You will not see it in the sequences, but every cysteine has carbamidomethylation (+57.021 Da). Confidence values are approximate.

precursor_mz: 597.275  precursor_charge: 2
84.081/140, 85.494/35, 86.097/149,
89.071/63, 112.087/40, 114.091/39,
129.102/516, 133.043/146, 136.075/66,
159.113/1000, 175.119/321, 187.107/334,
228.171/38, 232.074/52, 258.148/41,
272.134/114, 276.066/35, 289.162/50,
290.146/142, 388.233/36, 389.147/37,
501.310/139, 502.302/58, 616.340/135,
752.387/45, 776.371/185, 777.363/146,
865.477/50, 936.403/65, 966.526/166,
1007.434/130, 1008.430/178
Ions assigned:
ion	m/z
y1	175.119
y2	289.162
y3	388.233
y4	501.310
y5	616.340
y6	776.371
y7	936.403
y8	1007.434
b2	187.107
b3	258.148
y2-NH3	272.134
a2	159.113
int(AC)	232.074
int(CD)	276.066
int(CDL)	389.147
Imm-L/I	86.097
Imm-R-NH3	112.087
Imm-C(cam)	133.043
Top candidate: SVACCDLVNR, 99%
Mods: only the fixed ones | Chemical formula: C46H80N16O17S2 | Calculated mass: 1192.5329 Da | Bonds covered: 8 of 9 | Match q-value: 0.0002 | From protein: Methanol dehydrogenase (Cytochrome) large subunit apoprotein (SAMN04488557_2193, A0A1I7NHC5) | Protein positions: 132-141 | Measured neutral mass: 1192.535 Da

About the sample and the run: This sample is of Hyphomicrobium sp. MC8b origin. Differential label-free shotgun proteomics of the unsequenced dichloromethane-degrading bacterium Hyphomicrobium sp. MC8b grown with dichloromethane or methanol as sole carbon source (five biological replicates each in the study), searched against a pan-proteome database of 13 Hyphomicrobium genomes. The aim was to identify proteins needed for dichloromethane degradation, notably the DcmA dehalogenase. Recorded for this sample: strain: MC8b; material: cells; medium: mineral minimal medium; time: exponential phase; genome: PRJEB40967. Digestion of the proteins employed trypsin. Which instrument? Q Exactive HF.